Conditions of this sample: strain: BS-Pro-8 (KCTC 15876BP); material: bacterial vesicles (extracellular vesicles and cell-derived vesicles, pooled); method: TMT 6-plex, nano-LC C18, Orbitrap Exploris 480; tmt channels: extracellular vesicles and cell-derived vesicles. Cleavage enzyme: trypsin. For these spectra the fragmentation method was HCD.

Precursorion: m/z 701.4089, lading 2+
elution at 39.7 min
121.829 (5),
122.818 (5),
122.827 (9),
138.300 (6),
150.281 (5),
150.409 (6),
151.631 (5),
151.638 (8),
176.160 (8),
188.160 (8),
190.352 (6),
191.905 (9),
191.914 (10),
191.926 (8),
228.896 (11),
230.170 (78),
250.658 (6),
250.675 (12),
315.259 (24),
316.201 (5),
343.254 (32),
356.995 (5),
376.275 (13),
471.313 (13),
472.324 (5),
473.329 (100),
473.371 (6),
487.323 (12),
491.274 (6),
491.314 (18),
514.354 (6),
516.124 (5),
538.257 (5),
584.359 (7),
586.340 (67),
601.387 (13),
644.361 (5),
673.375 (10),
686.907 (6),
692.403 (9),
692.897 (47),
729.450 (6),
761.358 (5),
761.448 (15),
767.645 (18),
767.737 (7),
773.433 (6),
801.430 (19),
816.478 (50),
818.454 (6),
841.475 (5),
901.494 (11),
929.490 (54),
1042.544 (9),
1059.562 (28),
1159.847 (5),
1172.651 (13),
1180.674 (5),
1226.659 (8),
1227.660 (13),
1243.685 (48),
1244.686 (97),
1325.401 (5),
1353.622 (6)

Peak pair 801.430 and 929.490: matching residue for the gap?
gap=128.060; residue=glutamine (Q); residue mass=128.059

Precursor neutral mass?
1400.803 Da, which is the difference m/z − 1.00728 multiplied by 2.

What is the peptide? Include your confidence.
(tmt)-IQDSQQPK(tmt) - very high

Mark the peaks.
tag ion at 230.17, a(1) at 315.26, b(1) at 343.25, y(1) at 376.28, b(2) at 471.31, y(2) at 473.33, y(3)-NH3 at 584.36, b(3) at 586.34, y(3) at 601.39, b(4) at 673.38, precursor-H2O++ at 692.40, precursor-NH3++ at 692.90, y(4) at 729.45, a(5) at 773.43, b(5) at 801.43, y(5) at 816.48, a(6) at 901.49, b(6) at 929.49, y(7)-NH3 at 1042.54, y(7) at 1059.56

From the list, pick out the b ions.
b1, b2, b3, b4, b5 and b6.